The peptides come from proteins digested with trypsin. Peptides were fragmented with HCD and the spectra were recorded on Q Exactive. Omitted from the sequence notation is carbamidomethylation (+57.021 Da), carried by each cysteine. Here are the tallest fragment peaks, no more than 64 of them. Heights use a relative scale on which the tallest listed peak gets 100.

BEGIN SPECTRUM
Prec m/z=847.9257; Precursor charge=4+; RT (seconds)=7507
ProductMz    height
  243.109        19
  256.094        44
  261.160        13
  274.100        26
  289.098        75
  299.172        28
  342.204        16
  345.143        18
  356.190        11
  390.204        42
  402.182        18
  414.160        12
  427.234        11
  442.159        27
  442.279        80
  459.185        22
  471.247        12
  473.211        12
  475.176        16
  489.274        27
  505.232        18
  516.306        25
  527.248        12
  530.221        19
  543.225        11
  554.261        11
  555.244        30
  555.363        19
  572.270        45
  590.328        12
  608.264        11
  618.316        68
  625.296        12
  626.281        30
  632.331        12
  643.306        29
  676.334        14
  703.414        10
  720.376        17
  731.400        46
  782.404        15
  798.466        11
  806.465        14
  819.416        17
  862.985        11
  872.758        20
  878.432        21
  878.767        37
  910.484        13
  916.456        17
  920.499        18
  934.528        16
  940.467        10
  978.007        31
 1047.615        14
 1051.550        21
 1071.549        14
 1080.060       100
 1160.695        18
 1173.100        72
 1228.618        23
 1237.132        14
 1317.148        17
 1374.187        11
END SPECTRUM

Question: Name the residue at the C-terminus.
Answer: R, that is, arginine.

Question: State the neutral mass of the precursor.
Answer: 3387.674 Da, obtained as 4 × (m/z − 1.00728).

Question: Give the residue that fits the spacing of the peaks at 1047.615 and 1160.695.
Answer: Measured gap 113.080 versus residue mass 113.084: a match to leucine or isoleucine (L/I).

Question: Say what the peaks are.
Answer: 442.279 y(4), 555.363 y(5), 806.465 y(7), 934.528 y(8), 1047.615 y(9), 1160.695 y(10), 798.466 y(14)^2, 862.985 y(15)^2, 920.499 y(16)^2, 978.007 y(17)^2, 1051.550 y(18)^2, 1080.060 y(19)^2, 720.376 y(19)^3, 1173.100 y(20)^2, 782.404 y(20)^3, 1237.132 y(21)^2, 1317.148 y(22)^2, 878.432 y(22)^3, 345.143 b(4), 459.185 b(5), 572.270 b(6), 643.306 b(7), 1071.549 y(19)-NH3^2, 1228.618 y(21)-NH3^2, 256.094 b(3)-H2O, 442.159 b(5)-NH3, 554.261 b(6)-H2O, 555.244 b(6)-NH3, 625.296 b(7)-H2O, 626.281 b(7)-NH3, 243.109 int. QN, 289.098 int. CQ, 299.172 int. ANL, 402.182 int. ICQ, 475.176 int. CQW, 878.767 y(22)^3 isotope

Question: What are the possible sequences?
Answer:
- DTGANLAICQWGFDDEANHLLLQNHLPAVR: very strong, 99%

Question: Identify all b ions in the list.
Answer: b4, b5, b6 and b7.

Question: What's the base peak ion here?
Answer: At m/z 1080.060: y(19)^2, corresponding to the last 19 residues (GFDDEANHLLLQNHLPAVR), charge 2+.

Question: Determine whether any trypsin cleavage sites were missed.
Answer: Count: 0.